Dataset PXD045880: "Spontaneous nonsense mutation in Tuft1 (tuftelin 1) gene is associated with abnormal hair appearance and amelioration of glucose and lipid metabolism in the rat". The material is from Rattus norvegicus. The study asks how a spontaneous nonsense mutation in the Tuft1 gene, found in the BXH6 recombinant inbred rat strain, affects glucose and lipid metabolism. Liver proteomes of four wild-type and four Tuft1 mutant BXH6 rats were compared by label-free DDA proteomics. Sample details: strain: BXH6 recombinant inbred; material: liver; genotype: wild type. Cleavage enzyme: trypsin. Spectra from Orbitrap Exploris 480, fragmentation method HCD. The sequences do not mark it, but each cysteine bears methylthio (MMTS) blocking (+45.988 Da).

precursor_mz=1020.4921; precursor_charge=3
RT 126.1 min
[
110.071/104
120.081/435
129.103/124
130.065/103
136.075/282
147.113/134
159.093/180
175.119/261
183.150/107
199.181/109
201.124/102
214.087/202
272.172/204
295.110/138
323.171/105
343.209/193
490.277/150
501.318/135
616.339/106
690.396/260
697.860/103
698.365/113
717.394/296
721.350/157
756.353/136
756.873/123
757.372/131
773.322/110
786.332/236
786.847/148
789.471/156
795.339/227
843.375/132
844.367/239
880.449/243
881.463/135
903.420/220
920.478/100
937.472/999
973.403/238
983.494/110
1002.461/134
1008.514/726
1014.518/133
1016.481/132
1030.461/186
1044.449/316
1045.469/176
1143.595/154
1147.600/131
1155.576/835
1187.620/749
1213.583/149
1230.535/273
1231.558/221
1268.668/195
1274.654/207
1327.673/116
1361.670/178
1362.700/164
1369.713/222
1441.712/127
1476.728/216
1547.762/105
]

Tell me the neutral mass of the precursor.
Subtract 1.00728 from the m/z and multiply the result by 3: 3058.454 Da.

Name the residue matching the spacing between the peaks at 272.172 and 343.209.
Peak-to-peak difference 71.037; matches alanine (A), residue mass 71.037.

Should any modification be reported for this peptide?
Yes. Reportable: oxidation on M2.

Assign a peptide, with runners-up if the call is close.
FM[Oxidation]PGAHVFPGGVLDAADSSPDWVSLFAPR, 0.99

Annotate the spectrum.
1187.620 -> y10; 120.081 -> imm. F; 175.119 -> y1; 690.396 -> y6; 903.420 -> b8; 1476.728 -> y13; 1274.654 -> y11; 272.172 -> y2; 343.209 -> y3; 159.093 -> imm. W; 1361.670 -> y12; 721.350 -> b14(2+); 789.471 -> y7; 490.277 -> y4; 1213.583 -> b12; 295.110 -> b2; 756.353 -> b7; 757.372 -> b15(2+) iso1; 1441.712 -> b14; 756.873 -> b15(2+); 1547.762 -> y14; 110.071 -> imm. H

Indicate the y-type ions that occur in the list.
y1, y2, y3, y4, y6, y7, y10, y11, y12, y13 and y14.

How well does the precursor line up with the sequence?
Computed m/z 1020.4955, giving -3.4 ppm error.

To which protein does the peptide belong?
Acyl-coenzyme A diphosphatase NUDT19 (Nudt19, Q6AYD9), residues 40 to 68.